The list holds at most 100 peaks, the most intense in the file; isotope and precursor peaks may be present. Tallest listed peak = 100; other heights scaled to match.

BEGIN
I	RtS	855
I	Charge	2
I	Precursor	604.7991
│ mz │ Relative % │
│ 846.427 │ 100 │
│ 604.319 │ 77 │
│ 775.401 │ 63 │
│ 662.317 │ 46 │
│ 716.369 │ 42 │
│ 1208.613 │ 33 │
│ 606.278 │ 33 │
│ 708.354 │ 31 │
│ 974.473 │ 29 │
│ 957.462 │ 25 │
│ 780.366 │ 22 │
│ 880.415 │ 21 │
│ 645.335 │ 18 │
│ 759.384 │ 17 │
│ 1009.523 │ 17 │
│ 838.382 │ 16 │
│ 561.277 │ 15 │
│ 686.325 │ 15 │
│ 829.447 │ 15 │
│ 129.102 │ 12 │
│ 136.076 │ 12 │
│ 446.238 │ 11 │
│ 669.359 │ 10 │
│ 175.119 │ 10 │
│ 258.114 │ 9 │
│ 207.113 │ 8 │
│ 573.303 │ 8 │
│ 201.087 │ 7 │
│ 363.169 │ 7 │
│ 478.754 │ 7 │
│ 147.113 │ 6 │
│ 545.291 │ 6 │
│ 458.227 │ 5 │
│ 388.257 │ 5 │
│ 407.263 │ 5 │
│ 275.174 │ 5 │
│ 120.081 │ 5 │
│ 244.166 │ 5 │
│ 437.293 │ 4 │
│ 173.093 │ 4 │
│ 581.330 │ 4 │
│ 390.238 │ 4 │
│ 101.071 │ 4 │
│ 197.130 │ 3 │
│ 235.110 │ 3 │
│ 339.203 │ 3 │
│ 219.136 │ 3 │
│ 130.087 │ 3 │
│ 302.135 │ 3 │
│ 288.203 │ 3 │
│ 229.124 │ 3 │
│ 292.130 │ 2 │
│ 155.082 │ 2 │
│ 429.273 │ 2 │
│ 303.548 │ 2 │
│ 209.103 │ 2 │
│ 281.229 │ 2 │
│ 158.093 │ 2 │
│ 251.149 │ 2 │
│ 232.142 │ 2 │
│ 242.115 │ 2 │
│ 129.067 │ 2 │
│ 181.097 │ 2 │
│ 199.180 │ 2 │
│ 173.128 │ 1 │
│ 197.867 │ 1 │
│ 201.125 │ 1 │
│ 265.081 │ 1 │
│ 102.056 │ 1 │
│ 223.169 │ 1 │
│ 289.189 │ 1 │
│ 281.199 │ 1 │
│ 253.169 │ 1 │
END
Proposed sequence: AYQALTDEAAR
Confidence: 99%
Chemical formula: C51H81N15O19
Calculated monoisotopic mass: 1207.5833 Da
Mass error: +0.3 ppm
Matched intensity: 36%
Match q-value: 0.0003
Taxon: Chlamydomonas reinhardtii
Stretches of unproven order: A1-Y2, T6-D7, E8-A10
Fragment annotation: 101.071 = immonium Q, 102.056 = immonium E, 136.076 = immonium Y, 158.093 = y1-NH3+, 173.093 = EA-CO internal, 175.119 = y1+, 201.087 = EA internal, 207.113 = a2+, 235.110 = b2+, 292.130 = YQ internal, 363.169 = b3+, 446.238 = y4+, 478.754 = y9-H2O++, 662.317 = y6+, 775.401 = y7+, 846.427 = y8+, 957.462 = y9-NH3+

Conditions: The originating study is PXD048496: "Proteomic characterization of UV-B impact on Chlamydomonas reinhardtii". Species of origin: Chlamydomonas reinhardtii. The sample: material: cells, membrane-enriched pellet; treatment: control (UV-B blocked); time: 16 h; medium: High Salt Medium. The protease here was trypsin. The data come from Q Exactive HF.